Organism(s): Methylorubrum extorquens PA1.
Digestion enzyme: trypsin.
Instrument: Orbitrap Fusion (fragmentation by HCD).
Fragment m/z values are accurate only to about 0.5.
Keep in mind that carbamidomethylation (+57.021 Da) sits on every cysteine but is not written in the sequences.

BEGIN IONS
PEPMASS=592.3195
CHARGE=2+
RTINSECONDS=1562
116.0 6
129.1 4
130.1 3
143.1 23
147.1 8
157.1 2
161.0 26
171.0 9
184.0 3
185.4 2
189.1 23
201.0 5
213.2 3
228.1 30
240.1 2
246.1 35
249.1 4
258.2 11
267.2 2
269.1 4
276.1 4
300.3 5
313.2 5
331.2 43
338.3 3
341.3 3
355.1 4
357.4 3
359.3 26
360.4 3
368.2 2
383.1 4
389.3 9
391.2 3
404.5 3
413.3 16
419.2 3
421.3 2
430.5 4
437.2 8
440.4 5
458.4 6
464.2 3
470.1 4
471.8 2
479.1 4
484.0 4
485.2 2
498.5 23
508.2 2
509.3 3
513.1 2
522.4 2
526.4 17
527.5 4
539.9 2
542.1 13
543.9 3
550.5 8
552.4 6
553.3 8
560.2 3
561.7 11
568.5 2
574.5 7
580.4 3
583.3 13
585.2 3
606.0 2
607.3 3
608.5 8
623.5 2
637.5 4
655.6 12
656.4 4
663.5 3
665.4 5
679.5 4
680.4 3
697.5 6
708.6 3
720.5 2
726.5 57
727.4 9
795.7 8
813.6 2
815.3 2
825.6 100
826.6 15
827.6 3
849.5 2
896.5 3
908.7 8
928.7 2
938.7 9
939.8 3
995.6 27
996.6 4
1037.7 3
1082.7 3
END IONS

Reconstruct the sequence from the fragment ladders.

The precursor at m/z 592.3195, charge 2+, has a neutral mass of 1182.624 Da.

We read the y series from the C-terminus, starting from water plus a proton (19.018):
y1 147.1: +128.1 = K/Q
y2 276.1: +129.0 = E
y3 389.3: +113.2 = L/I
y4 526.4: +137.1 = H
y5 655.6: +129.2 = E
y6 726.5: +70.9 = A
y7 825.6: +99.1 = V
y8 938.7: +113.1 = L/I
y9 995.6: +56.9 = G
y10 1082.7: +87.1 = S
MH+ exceeds the last y ion by 100.9, corresponding to T

The b ions, taken from the N-terminus, build up from a proton (1.007):
b2 189.1: +188.1 = a mass that would fit G + M, or S + T
b3 246.1: +57.0 = G
b4 359.3: +113.2 = L/I
b5 458.4: +99.1 = V
b(n) 908.7: +450.3 = an open gap
b(n) 1037.7: +129.0 = E
Gap between the last b ion and the whole peptide (MH+, less water): 127.9 = K/Q

The peptide comes out as TSGIVAEHLEK, calculated mass 1182.624 Da. The steps do not tell L from I or K from Q, so the letters chosen there are not shown by the ladders.

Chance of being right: 0.99
Annotated peaks:
| m/z | ion |
|---|---|
| 147.1 | y_1 |
| 161.0 | a_2 |
| 171.0 | b_2-H2O |
| 189.1 | b_2 |
| 228.1 | b_3-H2O |
| 246.1 | b_3 |
| 258.2 | y_2-H2O |
| 276.1 | y_2 |
| 331.2 | a_4 |
| 341.3 | b_4-H2O |
| 359.3 | b_4 |
| 360.4 | b_4 iso1 |
| 389.3 | y_3 |
| 413.3 | y_7 2+ |
| 440.4 | b_5-H2O |
| 458.4 | b_5 |
| 498.5 | y_9 2+ |
| 526.4 | y_4 |
| 527.5 | y_4 iso1 |
| 542.1 | y_10 2+ |
| 583.3 | prec-H2O 2+ |
| 637.5 | y_5-H2O |
| 655.6 | y_5 |
| 656.4 | y_5 iso1 |
| 726.5 | y_6 |
| 727.4 | y_6 iso1 |
| 825.6 | y_7 |
| 826.6 | y_7 iso1 |
| 908.7 | b_9 |
| 938.7 | y_8 |
| 939.8 | y_8 iso1 |
| 995.6 | y_9 |
| 996.6 | y_9 iso1 |
| 1037.7 | b_10 |
| 1082.7 | y_10 |